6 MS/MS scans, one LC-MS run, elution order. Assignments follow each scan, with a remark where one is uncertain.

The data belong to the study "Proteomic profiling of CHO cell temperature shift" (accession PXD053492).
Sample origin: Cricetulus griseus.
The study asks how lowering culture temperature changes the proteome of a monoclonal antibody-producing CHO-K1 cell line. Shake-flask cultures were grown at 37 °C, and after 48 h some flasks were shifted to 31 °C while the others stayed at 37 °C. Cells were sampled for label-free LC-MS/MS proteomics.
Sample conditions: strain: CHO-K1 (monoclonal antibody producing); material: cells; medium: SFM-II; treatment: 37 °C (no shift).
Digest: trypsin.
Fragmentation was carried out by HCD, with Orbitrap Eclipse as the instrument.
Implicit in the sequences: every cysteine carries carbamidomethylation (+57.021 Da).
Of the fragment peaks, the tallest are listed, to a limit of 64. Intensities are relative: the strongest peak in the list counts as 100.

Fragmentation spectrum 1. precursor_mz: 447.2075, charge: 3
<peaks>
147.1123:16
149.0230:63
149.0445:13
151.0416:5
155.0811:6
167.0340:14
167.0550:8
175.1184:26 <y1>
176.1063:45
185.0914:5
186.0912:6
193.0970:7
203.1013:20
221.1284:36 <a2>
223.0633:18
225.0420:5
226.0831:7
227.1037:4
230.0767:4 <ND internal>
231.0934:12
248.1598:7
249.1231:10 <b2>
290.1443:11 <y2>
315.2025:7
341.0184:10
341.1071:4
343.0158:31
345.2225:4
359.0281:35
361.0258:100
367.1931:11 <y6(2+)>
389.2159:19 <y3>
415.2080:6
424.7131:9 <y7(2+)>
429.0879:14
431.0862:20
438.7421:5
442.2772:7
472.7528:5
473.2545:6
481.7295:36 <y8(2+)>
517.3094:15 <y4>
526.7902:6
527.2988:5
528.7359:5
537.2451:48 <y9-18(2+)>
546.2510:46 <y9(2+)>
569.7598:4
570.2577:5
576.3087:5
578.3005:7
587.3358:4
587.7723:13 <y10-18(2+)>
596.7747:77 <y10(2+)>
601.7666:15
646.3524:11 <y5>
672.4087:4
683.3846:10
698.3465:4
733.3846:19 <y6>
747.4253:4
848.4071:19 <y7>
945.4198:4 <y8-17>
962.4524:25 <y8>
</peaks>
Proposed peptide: FTENDSEKVDR
Est. probability: 99%
Explained intensity: 43%
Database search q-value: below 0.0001

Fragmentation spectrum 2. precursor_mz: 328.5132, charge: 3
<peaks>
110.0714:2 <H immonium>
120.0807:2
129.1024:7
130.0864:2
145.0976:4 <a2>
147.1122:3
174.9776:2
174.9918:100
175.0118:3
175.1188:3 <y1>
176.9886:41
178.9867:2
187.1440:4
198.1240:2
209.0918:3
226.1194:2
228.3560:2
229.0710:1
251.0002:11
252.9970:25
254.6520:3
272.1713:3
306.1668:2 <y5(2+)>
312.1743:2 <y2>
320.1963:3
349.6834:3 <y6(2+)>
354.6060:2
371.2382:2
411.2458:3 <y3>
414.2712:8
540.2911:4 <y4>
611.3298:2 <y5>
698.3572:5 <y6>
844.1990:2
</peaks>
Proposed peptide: ATLSAEVHR
Est. probability: 90%
Explained intensity: 11%
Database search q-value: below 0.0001

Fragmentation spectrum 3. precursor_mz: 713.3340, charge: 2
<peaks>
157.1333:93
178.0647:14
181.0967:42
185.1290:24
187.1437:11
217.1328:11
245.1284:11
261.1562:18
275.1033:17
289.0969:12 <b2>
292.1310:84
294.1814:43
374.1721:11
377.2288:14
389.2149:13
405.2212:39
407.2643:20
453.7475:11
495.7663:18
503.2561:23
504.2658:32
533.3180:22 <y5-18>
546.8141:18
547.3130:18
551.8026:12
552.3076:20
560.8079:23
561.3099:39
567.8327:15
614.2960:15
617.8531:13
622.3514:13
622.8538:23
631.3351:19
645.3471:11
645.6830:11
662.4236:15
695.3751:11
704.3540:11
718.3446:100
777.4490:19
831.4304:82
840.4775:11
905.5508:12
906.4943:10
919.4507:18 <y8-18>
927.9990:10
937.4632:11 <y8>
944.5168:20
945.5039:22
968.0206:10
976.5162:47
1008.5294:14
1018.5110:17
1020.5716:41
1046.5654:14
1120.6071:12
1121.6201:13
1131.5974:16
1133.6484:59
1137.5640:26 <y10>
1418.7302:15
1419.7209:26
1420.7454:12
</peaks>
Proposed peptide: CQSLQEELGFSK
Est. probability: 60%
Also possible: other, probability 40%
Probable co-eluting peptide: ALPGHLKPFETLLSQNQGGK (3+, m/z 712.39): 185.1290 = b2, 261.1562 = y3, 389.2149 = y4, 503.2561 = y5, 718.3446 = y7, 831.4304 = y8, 944.5168 = y9, 1418.7302 = y13

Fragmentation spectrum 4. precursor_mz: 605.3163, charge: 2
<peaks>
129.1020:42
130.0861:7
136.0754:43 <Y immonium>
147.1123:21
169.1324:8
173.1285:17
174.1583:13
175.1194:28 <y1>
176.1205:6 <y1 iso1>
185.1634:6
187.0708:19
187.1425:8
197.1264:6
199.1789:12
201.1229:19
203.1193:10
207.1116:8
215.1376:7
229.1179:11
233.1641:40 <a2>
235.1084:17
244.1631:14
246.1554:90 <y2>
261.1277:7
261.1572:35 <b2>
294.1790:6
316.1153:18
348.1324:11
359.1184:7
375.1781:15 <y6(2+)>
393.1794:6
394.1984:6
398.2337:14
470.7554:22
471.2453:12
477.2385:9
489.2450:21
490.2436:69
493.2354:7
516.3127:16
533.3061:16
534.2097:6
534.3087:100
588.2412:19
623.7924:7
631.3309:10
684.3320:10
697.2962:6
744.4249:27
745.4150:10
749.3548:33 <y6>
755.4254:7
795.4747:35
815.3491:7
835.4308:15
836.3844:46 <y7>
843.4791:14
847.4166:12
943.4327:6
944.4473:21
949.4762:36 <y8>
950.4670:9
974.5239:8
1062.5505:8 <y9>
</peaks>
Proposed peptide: FLISPQDYAR
Est. probability: 99%
Explained intensity: 32%
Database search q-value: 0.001

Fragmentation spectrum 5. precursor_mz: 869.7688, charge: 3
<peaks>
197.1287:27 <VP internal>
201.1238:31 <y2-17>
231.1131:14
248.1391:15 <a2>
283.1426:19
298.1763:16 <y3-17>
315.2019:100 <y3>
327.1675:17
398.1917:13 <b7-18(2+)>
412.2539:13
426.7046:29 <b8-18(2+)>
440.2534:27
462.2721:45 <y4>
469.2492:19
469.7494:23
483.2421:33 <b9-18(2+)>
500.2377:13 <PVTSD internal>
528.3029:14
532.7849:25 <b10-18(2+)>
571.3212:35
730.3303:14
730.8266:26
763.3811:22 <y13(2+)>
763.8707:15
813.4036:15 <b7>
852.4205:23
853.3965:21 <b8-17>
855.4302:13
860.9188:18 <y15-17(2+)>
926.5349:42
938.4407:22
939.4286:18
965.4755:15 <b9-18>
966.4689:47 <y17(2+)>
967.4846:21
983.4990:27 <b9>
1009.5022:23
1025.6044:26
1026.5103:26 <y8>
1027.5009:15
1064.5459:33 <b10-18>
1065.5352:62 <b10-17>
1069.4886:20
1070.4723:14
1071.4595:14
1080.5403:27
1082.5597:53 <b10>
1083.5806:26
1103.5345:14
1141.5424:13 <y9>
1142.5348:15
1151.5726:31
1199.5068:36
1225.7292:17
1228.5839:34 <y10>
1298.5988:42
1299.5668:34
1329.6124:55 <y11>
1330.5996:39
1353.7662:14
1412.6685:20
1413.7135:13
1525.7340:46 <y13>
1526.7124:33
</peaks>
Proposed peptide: QFASLEHGIVPVTSDCQYLFPAK
Est. probability: 90%
Explained intensity: 50%
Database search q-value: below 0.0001

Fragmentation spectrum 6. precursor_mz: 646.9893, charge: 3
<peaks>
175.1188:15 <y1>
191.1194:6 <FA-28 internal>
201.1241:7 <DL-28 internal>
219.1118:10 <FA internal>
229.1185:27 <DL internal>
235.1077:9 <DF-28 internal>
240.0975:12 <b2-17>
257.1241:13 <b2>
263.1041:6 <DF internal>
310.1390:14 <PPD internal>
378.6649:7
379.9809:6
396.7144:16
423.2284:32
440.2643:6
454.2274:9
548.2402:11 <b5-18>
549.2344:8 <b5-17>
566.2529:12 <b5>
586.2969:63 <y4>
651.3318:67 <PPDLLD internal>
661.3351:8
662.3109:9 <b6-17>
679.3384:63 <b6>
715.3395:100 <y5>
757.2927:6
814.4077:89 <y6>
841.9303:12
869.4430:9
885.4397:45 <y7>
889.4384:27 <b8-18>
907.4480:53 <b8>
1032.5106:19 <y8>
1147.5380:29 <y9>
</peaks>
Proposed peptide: QQPPDLLDFAVEYFTR
Est. probability: 99%
Explained intensity: 87%
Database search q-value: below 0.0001